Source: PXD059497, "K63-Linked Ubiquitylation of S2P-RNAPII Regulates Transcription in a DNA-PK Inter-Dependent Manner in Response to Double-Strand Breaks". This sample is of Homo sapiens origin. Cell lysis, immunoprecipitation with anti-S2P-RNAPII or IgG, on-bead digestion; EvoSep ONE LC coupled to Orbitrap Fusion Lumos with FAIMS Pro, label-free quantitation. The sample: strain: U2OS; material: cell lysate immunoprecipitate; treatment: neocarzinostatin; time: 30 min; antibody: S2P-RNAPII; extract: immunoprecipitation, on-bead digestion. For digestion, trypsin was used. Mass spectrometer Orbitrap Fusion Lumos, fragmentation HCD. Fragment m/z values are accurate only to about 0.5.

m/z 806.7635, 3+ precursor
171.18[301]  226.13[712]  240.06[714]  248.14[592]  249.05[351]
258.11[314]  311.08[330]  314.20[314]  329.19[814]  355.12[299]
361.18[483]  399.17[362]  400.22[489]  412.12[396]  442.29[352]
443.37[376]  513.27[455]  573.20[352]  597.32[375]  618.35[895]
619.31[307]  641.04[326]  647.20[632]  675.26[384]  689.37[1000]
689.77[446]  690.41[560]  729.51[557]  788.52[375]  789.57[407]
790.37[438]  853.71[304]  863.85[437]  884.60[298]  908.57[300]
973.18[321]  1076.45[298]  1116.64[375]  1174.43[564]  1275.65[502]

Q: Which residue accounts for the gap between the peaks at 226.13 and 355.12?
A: The gap comes to 128.99. The residue that fits is glutamate (E), residue mass 129.04.

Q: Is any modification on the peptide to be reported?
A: No.

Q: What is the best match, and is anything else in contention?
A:
1) PKELEDLEGYQNTIVAGSLITK - 99%

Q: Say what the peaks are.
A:
- b2, 226.13
- y2, 248.14
- b3, 355.12
- y3, 361.18
- b5, 597.32
- y6, 618.35
- y6 isotope, 619.31
- y7, 689.37
- y8, 788.52
- y9-NH3, 884.60
- b18 2+, 973.18
- y11, 1116.64
- b10, 1174.43

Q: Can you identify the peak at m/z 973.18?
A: m/z 973.18 represents b18 2+, namely the first 18 residues (PKELEDLEGYQNTIVAGS), charge 2+.

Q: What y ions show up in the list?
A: y2, y3, y6, y7, y8 and y11.

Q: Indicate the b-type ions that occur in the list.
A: b2, b3, b5, b10 and b18.

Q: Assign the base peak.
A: You are looking at y7 at m/z 689.37, which corresponds to the last 7 residues (AGSLITK), charge 1+.